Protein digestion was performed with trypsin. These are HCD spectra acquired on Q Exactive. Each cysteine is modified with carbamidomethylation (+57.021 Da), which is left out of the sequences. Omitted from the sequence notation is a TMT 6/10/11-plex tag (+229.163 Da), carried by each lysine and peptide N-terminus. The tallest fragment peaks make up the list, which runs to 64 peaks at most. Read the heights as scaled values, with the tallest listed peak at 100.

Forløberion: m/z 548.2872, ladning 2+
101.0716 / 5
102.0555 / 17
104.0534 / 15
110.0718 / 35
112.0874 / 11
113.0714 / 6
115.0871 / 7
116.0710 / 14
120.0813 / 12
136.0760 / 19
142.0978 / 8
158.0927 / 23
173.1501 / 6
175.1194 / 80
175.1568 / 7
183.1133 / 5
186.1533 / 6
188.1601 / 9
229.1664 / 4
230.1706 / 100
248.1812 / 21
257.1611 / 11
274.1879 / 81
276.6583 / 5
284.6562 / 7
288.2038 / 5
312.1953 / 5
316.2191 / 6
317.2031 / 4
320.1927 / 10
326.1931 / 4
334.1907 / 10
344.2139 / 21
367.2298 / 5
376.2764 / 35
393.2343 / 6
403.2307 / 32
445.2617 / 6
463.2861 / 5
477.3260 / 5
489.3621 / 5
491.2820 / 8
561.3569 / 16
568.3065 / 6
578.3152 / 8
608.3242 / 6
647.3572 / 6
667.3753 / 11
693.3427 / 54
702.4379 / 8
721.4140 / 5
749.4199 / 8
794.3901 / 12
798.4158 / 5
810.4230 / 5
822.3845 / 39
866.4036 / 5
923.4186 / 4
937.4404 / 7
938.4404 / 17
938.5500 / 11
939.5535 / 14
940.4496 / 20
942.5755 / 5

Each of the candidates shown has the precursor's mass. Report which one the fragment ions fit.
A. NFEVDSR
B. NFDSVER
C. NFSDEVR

Answer: C
b and y ions that find a matching peak: 3 for A, 5 for B and 8 for C.

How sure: confident
Assignments:
102.0555 E immonium
112.0874 R-NH3 immonium
120.0813 F immonium
158.0927 y1-NH3
175.1194 y1
230.1706 tag ion
257.1611 y2-NH3
274.1879 y2
316.2191 a1
344.2139 b1
403.2307 y3
463.2861 a2
491.2820 b2
578.3152 b3
693.3427 b4
794.3901 a5
822.3845 b5